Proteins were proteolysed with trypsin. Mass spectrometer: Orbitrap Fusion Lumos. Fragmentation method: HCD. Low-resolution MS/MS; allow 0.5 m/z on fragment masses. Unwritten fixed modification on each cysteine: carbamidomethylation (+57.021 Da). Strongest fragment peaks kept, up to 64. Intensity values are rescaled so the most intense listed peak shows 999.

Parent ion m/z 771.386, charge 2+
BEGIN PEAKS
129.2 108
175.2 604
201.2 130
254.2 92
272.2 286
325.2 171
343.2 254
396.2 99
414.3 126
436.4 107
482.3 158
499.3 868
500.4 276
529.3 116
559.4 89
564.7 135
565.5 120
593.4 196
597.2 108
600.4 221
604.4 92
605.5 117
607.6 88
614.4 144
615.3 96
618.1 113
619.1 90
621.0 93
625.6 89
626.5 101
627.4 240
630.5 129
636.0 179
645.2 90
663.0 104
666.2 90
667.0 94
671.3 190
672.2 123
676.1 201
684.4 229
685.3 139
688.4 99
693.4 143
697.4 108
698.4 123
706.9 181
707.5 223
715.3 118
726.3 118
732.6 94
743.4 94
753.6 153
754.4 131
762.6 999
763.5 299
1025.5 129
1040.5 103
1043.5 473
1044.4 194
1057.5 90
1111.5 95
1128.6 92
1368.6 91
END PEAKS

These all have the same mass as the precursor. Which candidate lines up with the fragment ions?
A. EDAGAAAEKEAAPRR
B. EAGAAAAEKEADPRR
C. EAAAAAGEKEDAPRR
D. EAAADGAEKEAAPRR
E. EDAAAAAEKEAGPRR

C, which is EAAAAAGEKEDAPRR. Looking at matched b and y ions, we get 7 for A, 10 for B, 19 for C, 13 for D and 7 for E.

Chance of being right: 99%
Annotation: 175.2 = y1, 499.3 = y4, 614.4 = y5, 743.4 = y6, 436.4 = y7++, 1057.5 = y9, 529.3 = y9++, 1128.6 = y10, 600.4 = y11++, 636.0 = y12++, 706.9 = y14++, 201.2 = b2, 272.2 = b3, 343.2 = b4, 414.3 = b5, 671.3 = b8, 1043.5 = b11, 482.3 = y4-NH3, 1040.5 = y9-NH3, 1111.5 = y10-NH3, 325.2 = b4-H2O, 396.2 = b5-H2O, 1025.5 = b11-H2O, 762.6 = parent-H2O++, 500.4 = y4 13C, 1044.4 = b11 13C